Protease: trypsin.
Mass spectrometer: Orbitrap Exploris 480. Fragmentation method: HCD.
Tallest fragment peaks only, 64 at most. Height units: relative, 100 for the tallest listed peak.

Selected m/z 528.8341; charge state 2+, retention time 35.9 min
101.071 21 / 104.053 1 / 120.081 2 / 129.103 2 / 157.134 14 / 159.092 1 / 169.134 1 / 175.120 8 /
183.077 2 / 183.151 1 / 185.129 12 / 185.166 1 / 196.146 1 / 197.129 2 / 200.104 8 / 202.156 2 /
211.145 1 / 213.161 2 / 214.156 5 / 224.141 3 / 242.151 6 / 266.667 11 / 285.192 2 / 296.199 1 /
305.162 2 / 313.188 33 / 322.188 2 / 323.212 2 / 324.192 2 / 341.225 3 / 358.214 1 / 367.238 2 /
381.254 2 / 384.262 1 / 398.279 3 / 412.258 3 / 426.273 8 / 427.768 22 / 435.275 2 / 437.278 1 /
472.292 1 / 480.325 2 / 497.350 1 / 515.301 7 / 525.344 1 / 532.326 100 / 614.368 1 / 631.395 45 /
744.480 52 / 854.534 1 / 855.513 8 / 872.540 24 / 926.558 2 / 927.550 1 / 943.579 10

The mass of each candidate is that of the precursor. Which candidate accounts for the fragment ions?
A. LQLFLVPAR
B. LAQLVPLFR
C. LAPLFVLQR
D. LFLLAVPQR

The peptide is LAQLVPLFR (B).

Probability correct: 99%
Peak labels:
  101.071 imm Q
  120.081 imm F
  157.134 a2
  169.134 int. VP-CO
  175.120 y1
  183.151 int. PL-CO
  185.129 b2
  185.166 int. LV-CO
  197.129 int. VP
  200.104 int. AQ
  211.145 int. PL
  213.161 int. LV
  214.156 int. QL-CO
  242.151 int. QL
  266.667 y4++
  285.192 a3
  305.162 y2-NH3
  313.188 b3
  322.188 y2
  358.214 int. PLF
  398.279 a4
  412.258 int. AQLV
  426.273 b4
  435.275 y3
  472.292 y8++
  497.350 a5
  515.301 y4-NH3
  525.344 b5
  532.326 y4
  614.368 y5-NH3
  631.395 y5
  744.480 y6
  855.513 y7-NH3
  872.540 y7
  926.558 y8-NH3
  943.579 y8